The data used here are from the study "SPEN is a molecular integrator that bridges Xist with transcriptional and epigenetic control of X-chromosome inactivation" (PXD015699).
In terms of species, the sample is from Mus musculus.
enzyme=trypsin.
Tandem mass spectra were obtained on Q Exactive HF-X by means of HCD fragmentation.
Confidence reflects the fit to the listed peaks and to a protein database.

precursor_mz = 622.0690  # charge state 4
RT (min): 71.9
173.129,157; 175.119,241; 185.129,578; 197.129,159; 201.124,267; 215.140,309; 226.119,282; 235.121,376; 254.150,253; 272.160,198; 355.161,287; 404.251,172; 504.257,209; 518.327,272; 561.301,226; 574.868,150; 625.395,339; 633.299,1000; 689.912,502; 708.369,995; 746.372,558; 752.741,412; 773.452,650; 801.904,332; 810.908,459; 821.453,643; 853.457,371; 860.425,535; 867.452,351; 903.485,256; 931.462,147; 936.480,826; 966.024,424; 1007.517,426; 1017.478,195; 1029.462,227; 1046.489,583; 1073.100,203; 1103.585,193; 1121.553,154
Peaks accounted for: 404.251 [y_3 +KEK], 773.452 [y_7], 1103.585 [y_10 +CNL], 185.129 [b_2 +AI]
Peptide call: AIELQPHFPDAYCNLANALKEK
Assignment confidence: tentative